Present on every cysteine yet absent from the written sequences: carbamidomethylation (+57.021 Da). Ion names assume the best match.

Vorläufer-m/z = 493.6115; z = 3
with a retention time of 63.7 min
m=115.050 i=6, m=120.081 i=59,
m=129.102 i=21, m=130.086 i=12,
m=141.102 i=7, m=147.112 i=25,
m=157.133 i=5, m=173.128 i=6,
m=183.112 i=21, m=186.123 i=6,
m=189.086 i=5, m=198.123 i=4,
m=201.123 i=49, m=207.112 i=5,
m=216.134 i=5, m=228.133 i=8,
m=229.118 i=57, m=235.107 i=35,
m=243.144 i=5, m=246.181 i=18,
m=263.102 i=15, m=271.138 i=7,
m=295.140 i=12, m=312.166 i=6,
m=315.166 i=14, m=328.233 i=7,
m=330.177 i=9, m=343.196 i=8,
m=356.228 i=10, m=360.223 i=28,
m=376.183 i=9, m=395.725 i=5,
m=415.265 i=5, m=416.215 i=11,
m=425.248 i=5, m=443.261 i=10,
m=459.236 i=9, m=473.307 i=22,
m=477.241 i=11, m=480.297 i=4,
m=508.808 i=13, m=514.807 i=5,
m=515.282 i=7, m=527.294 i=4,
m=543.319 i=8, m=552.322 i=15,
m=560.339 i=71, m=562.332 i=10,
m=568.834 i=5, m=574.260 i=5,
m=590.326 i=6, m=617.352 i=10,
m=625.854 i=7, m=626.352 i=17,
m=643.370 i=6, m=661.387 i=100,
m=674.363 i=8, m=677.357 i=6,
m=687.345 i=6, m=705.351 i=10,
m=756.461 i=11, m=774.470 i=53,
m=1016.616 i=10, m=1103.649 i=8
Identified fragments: 147.112 is y1 | 246.181 is y2 | 360.223 is y3 | 473.307 is y4 | 560.339 is y5 | 661.387 is y6 | 774.470 is y7 | 1016.616 is y8 | 508.808 is y8++ | 1103.649 is y9 | 552.322 is y9++ | 625.854 is y10++ | 229.118 is b2 | 376.183 is b3 | 705.351 is b5 | 129.102 is y1-H2O | 130.086 is y1-NH3 | 343.196 is y3-NH3 | 643.370 is y6-H2O | 756.461 is y7-H2O | 674.363 is y11-H2O++ | 687.345 is b5-H2O | 201.123 is a2 | 677.357 is a5 | 189.086 is TS internal | 207.112 is FS-CO internal | 228.133 is LN internal | 235.107 is FS internal | 263.102 is DF internal | 312.166 is SK[GG]-H2O internal | 315.166 is SLN internal | 328.233 is K[GG]L-CO internal | 330.177 is SK[GG] internal | 356.228 is K[GG]L internal | 416.215 is TSLN internal | 425.248 is SK[GG]L-H2O internal | 443.261 is SK[GG]L internal | 459.236 is FSK[GG]-H2O internal | 477.241 is FSK[GG] internal | 590.326 is FSK[GG]L internal | 120.081 is Imm-F
First choice: IDFSK[GG]LTSLNVK
Reliability: secure
PTMs: a diglycine remnant of ubiquitin on K5
Calculated monoisotopic mass: 1477.8140 Da
Mass error: -0.9 ppm
Matched intensity: 83%
Cleavages seen: 10 of 11
Observed mass: 1477.813 Da
Order not fixed by the main ion series: I1-D2

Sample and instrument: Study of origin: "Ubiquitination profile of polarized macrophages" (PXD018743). Source organism: Mus musculus. Conditions of this sample: material: macrophages; treatment: interleukin-4; extract: K-ε-GG ubiquitin remnant peptide enrichment. The proteins had been digested by trypsin. Note that the data were acquired on Q Exactive with HCD fragmentation.